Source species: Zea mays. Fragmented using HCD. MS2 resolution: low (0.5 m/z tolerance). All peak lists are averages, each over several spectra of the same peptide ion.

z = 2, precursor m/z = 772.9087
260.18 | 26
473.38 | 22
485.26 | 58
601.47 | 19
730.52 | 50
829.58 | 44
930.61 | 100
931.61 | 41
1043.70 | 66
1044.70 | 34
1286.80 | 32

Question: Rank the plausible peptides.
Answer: QMNGALTVEQALAAK, 99%

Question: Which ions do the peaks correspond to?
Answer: 260.18 [b2]; 473.38 [y5]; 485.26 [b5-NH3]; 601.47 [y6]; 730.52 [y7]; 829.58 [y8]; 930.61 [y9]; 931.61 [y9 iso1]; 1043.70 [y10]; 1044.70 [y10 iso1]

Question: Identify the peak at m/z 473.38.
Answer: m/z 473.38 = y5; the last 5 residues (ALAAK), charge 1+.

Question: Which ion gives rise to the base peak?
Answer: The annotation at m/z 930.61 is y9, which stands for the last 9 residues (TVEQALAAK), charge 1+.

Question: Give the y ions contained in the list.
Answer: y5, y6, y7, y8, y9 and y10.

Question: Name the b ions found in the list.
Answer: b2.